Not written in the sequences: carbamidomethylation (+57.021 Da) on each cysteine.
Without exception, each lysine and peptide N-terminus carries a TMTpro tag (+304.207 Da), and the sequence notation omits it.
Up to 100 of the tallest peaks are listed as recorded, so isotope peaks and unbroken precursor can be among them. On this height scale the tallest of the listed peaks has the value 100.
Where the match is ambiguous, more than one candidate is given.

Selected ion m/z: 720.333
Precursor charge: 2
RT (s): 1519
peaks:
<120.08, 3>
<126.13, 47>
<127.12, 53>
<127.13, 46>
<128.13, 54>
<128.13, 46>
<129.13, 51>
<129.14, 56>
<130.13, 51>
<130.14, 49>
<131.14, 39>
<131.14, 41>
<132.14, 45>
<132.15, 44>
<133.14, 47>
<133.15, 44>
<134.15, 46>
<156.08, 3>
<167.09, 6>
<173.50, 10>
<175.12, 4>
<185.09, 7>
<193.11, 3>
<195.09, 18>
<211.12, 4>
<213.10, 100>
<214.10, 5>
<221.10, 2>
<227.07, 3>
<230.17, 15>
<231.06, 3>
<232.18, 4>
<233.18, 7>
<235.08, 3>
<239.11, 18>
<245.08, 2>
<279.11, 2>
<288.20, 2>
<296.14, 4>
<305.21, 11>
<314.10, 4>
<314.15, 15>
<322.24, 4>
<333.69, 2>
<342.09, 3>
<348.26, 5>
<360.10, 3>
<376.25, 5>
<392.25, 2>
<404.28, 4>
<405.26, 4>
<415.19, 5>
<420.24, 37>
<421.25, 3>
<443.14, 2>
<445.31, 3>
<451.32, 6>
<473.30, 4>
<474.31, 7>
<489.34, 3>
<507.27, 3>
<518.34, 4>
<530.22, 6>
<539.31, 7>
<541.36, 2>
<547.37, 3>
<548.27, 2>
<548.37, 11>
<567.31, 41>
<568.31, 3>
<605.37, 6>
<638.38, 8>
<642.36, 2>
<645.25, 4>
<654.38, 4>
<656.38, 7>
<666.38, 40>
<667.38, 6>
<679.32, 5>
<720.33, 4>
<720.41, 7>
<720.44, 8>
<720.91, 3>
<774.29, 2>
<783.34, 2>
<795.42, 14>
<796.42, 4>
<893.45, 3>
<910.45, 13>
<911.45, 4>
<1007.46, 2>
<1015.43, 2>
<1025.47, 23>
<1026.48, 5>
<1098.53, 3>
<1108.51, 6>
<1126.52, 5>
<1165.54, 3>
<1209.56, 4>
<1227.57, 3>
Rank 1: DFVEDDTTHG
Estimated probability: 0.99
Mods: only the fixed ones | Elemental formula: C55[13C]7H91N13[15N]2O24 | Explained intensity: 86% | Bond coverage: 8 of 9 | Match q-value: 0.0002 | Organism: Rattus norvegicus
Ion assignments: imm. F (120.08); tag reporter (126.13); tag reporter (127.12); tag reporter (127.13); tag reporter (128.13); tag reporter (128.13); tag reporter (129.13); tag reporter (129.14); tag reporter (130.13); tag reporter (130.14); tag reporter (131.14); tag reporter (131.14); tag reporter (132.14); tag reporter (132.15); tag reporter (133.14); tag reporter (133.15); tag reporter (134.15); y2-H2O (195.09); int. TH-CO (211.12); y2 (213.10); y2 iso1 (214.10); int. TH-H2O (221.10); int. ED-H2O (227.07); int. DD (231.06); int. TH (239.11); int. ED (245.08); y3-H2O (296.14); intact tag (305.21); y3 (314.15); int. EDD-H2O (342.09); int. EDD (360.10); a1 (392.25); y4 (415.19); b1 (420.24); b1 iso1 (421.25); y5 (530.22); a2 (539.31); b2 (567.31); b2 iso1 (568.31); a3 (638.38); y6 (645.25); b3 (666.38); b3 iso1 (667.38); p^2 (720.33); y7 (774.29); b4 (795.42); b4 iso1 (796.42); b5 (910.45); b5 iso1 (911.45); b6-H2O (1007.46); b6 (1025.47); b6 iso1 (1026.48); a7 (1098.53); b7-H2O (1108.51); b7 (1126.52); b8-H2O (1209.56); b8 (1227.57)

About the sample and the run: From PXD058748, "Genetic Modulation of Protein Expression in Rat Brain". The sample was obtained from Rattus norvegicus. The digesting enzyme was trypsin. The peptide ions were fragmented by HCD; the mass spectrometer was Orbitrap Fusion.